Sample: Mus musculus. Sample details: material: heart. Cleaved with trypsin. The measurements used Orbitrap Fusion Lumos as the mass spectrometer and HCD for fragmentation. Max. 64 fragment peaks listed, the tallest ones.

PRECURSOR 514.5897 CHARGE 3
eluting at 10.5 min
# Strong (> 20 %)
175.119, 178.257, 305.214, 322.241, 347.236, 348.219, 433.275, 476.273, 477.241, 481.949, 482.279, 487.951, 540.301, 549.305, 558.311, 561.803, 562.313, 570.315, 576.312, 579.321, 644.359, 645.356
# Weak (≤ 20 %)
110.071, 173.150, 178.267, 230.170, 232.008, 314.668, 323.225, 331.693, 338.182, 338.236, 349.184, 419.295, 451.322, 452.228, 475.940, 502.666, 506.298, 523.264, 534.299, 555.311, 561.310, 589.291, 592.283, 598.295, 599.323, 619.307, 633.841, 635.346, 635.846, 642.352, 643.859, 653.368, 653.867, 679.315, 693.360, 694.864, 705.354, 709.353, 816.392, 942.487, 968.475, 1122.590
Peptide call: (tmtpro)-QEM(ox)QEVQSSR (very likely, 90%)
Intensity explained: 22%; From protein: Heterogeneous nuclear ribonucleoproteins A2/B1 (Hnrnpa2b1, O88569); Position in protein: 191-200; Organism: Mus musculus; Residues whose order the peaks leave open: none
Assignments: [(175.119, "y1"), (349.184, "y3"), (477.241, "y4"), (576.312, "y5"), (705.354, "y6"), (433.275, "b1"), (562.313, "b2"), (709.353, "b3"), (816.392, "y7-NH3"), (645.356, "b3-CH4SO"), (305.214, "tag ion")]